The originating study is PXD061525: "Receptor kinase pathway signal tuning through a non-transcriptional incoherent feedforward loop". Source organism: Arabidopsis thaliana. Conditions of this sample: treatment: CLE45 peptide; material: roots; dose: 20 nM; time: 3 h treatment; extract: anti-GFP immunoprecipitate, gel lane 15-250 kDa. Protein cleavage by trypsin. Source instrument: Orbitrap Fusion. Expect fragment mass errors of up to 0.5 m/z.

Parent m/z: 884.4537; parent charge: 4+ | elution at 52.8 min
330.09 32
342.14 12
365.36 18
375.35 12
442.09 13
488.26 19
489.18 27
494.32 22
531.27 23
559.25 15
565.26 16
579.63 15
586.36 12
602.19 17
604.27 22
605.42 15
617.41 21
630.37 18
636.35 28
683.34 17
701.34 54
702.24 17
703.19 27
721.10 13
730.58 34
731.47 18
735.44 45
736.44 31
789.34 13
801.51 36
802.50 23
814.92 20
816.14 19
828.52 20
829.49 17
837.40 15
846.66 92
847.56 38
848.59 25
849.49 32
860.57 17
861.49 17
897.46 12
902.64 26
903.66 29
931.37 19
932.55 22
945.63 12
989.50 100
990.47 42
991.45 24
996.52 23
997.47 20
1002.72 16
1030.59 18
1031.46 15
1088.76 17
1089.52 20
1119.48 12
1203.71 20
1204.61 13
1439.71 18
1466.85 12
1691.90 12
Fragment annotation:
| m/z | ion |
|---|---|
| 375.35 | y3 |
| 442.09 | b5-H2O |
| 488.26 | y4 |
| 531.27 | a6 |
| 559.25 | b6 |
| 617.41 | y5 |
| 630.37 | b7 |
| 683.34 | b8-H2O |
| 701.34 | b8 |
| 702.24 | b8 13C |
| 730.58 | y6 |
| 731.47 | y6 13C |
| 801.51 | y7 |
| 802.50 | y7 13C |
| 846.66 | y15²⁺ |
| 897.46 | b10 |
| 902.64 | y8 |
| 989.50 | y9 |
| 990.47 | y9 13C |
| 996.52 | b11 |
| 1203.71 | y11 |
| 1204.61 | y11 13C |
| 1691.90 | y15 |
Assignment: SGDEAVAAPVVPPVAEAAVIPEDM[Oxidation]DVSTALELTVR
Probability: 0.90
PTMs: oxidation on M24; Formula: C153H252N38O55S; Precursor mass error: +1.3 ppm; Share of listed intensity explained: 44%; Backbone bonds with an ion: 14 of 34; Protein: Small ribosomal subunit protein eS12y (RPS12C, Q9SKZ3); Protein positions: 2-36; Protein's organism: Arabidopsis thaliana; Observed mass: 3533.786 Da